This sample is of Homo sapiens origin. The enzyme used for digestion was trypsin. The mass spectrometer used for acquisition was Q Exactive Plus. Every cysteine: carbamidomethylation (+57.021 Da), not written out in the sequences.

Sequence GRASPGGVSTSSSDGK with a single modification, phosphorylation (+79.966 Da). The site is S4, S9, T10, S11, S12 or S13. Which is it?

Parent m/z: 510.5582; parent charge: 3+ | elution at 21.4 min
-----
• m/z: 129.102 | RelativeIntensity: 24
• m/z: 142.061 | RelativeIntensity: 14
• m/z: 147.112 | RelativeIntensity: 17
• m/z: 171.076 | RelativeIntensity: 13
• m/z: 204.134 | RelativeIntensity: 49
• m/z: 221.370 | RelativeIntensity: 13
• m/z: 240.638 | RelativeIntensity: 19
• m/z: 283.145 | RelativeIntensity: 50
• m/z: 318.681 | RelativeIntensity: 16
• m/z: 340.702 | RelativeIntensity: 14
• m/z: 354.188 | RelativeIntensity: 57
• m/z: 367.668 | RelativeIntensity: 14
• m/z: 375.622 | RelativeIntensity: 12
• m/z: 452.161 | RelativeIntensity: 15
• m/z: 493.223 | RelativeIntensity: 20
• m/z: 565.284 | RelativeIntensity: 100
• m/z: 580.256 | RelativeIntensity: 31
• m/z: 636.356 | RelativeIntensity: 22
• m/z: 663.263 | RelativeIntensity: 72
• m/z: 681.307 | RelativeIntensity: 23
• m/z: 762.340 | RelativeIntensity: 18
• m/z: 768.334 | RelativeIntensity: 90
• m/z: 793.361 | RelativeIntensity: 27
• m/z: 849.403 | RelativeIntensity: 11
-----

The fragment evidence, b7+ at 663.263, b8+ at 762.340 and y8+ at 768.334, agrees with S4 but not with S9. b7+ at 663.263, y7+ at 681.307 and y8+ at 768.334 will fit S4 but will not fit T10. Localization to S4 is in line with y6+ at 580.256, b7+ at 663.263 and y8+ at 768.334; localization to S11 is not. It is on S4, making the peptide GRAS(+79.97)PGGVSTSSSDGK.

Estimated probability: 99%
What each peak is: 565.284 (b7-H3PO4+), 768.334 (y8+), 663.263 (b7+), 354.188 (b4-H3PO4+), 283.145 (b7-H3PO4++), 204.134 (y2+), 580.256 (y6+), 129.102 (y1-H2O+), 681.307 (y7+), 493.223 (y5+), 762.340 (b8+), 147.112 (y1+), 452.161 (b4+), 849.403 (y9-H2O+)